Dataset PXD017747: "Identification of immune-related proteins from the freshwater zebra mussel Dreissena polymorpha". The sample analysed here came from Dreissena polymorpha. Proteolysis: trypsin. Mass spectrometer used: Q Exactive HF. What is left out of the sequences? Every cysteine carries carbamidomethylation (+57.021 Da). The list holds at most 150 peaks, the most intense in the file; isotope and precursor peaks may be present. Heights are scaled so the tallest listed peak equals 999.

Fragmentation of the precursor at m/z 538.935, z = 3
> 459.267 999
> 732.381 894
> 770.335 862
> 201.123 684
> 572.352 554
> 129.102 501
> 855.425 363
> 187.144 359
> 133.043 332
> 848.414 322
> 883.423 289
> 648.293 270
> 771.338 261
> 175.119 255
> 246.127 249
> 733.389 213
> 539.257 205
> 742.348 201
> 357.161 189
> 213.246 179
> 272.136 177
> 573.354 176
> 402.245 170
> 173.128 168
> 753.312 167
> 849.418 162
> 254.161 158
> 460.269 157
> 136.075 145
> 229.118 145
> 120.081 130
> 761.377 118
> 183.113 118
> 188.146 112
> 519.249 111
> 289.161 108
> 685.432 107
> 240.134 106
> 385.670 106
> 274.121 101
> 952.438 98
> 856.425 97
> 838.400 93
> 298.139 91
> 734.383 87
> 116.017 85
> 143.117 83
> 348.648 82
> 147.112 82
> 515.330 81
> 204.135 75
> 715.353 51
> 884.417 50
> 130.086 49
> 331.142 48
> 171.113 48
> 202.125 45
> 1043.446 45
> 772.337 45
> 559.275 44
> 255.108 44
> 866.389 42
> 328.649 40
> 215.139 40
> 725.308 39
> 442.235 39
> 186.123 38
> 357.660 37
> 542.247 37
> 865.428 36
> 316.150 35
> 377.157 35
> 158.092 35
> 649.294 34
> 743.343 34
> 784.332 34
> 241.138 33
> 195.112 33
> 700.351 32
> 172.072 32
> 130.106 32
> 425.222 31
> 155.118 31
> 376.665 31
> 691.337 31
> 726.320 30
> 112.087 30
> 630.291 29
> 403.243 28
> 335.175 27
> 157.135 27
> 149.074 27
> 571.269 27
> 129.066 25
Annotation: 175.119 y(1) +R, 289.161 y(2) +N, 402.245 y(3) +L, 459.267 y(4) +G, 572.352 y(5) +L, 732.381 y(6) +C, 254.161 b(2) +RP, 542.247 b(4) +CQ, 328.649 b(5)(2+) +N, 357.161 b(6)(2+) +G, 770.335 b(7) +G, 385.670 b(7)(2+), 883.423 b(8) +I, 1043.446 b(9) +C, 158.092 y(1)-NH3, 272.136 y(2)-NH3, 442.235 y(4)-NH3, 715.353 y(6)-NH3, 348.648 b(6)-NH3(2+), 753.312 b(7)-NH3, 376.665 b(7)-H2O(2+), 377.157 b(7)-NH3(2+), 866.389 b(8)-NH3, 855.425 a(8), 143.117 GI-CO internal, 171.113 GI internal, 172.072 NG internal, 246.127 IC-CO internal, 274.121 IC internal, 331.142 GIC internal, 112.087 imm R-NH3, 133.043 imm C(cam), 357.660 b(6)(2+) isotope, 460.269 y(4) isotope, 573.354 y(5) isotope, 733.389 y(6) isotope, 771.338 b(7) isotope, 772.337 b(7) 2nd isotope, 856.425 a(8) isotope
Assignment: RPCQNGGICLGLNR
Probability correct: 99%
Close rivals: n/a
Molecular formula: C64H111N25O20S2
Monoisotopic mass: 1613.7879 Da
Explained intensity: 57%
Source protein: Sushi, von Willebrand factor type A, EGF and pentraxin domain-containing protein 1 (DPMN_082738, A0A9D3Y9T2)
Position in protein: 3566-3579
Protein's organism: Dreissena polymorpha
Observed mass: 1613.783 Da
Order taken from the database: R1-P2, C3-Q4